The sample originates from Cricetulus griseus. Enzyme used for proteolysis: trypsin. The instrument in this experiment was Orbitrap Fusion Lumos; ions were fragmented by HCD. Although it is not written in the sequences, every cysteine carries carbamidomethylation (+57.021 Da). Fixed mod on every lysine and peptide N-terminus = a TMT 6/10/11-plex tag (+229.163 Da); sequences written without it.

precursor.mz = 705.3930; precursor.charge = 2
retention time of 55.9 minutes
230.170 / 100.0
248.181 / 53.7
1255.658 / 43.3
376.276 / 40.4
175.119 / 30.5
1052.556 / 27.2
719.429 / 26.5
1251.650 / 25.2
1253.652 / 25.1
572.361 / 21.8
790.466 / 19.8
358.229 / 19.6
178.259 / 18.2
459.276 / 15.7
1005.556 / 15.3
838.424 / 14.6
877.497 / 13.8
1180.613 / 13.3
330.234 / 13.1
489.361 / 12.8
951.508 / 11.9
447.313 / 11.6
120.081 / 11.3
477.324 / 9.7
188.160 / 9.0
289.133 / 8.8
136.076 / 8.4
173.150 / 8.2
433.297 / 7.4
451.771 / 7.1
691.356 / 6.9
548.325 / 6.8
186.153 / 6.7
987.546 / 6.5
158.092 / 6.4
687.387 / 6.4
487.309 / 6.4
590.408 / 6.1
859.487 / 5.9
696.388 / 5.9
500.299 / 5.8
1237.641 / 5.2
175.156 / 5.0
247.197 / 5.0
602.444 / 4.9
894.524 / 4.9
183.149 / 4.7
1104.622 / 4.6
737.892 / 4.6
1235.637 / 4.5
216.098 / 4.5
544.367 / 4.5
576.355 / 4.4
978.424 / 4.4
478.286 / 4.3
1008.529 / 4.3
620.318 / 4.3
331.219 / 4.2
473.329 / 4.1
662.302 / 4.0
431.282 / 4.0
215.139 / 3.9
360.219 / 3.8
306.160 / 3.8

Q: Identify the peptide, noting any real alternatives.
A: QTLFASQVMR (99%)

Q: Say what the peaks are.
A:
120.081 F immonium
158.092 y(1)-NH3
175.119 y(1)
230.170 tag ion
289.133 y(2)-NH3
306.160 y(2)
330.234 a(1)
358.229 b(1)
431.282 a(2)
459.276 b(2)
544.367 a(3)
572.361 b(3)
620.318 y(5)
691.356 y(6)
696.388 precursor-H2O^2
719.429 b(4)
790.466 b(5)
838.424 y(7)
859.487 b(6)-H2O
877.497 b(6)
951.508 y(8)
987.546 b(7)-H2O
1005.556 b(7)
1052.556 y(9)
1104.622 b(8)

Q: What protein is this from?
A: Cytosolic purine 5'-nucleotidase (H671_3g8522, A0A061IFF4), residues 509 to 518; number of other genes with the same peptide: 1.

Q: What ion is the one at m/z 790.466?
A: It is b(5) at m/z 790.466: the first 5 residues (QTLFA), charge 1+.

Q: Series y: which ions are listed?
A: y1, y2, y5, y6, y7, y8 and y9.